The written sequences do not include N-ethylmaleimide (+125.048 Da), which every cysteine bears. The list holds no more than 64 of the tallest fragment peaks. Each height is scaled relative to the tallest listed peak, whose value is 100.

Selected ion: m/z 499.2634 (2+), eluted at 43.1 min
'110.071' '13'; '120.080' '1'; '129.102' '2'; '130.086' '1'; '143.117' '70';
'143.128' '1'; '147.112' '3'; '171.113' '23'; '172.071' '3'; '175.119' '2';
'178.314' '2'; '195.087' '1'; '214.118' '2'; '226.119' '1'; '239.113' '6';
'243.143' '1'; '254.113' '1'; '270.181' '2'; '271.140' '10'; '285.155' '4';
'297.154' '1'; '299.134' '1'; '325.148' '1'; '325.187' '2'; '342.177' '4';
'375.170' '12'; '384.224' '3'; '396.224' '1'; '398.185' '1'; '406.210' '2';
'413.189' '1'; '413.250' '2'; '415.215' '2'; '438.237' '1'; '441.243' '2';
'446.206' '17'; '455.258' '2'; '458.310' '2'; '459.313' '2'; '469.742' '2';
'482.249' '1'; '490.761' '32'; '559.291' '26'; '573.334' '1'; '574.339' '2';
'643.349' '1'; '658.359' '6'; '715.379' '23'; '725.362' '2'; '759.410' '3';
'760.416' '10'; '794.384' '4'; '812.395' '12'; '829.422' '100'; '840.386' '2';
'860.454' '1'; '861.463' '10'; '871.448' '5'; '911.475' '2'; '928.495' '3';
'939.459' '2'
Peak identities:
m/z 175.119: y1 +R
m/z 458.310: y4 +ALV
m/z 573.334: y5 +D
m/z 759.410: y6 +W
m/z 860.454: y7 +T
m/z 239.113: b2 +HT
m/z 110.071: imm. H
Leading candidate: HTWDALVR
Conf.: 90%
Not ruled out: none found
Modified residues: none
Chemical formula: C45H68N14O12
Precursor error: -1.9 ppm
Neutral mass: 996.512 Da

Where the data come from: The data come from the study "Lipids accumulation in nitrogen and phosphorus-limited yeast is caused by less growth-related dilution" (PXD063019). The study's record names Yarrowia lipolytica and Rhodotorula toruloides. Recorded for this sample: strain: IFO0880; material: cells; method: label-free data-dependent acquisition, Orbitrap Fusion Lumos. Protease used: trypsin. Spectra were acquired by HCD fragmentation.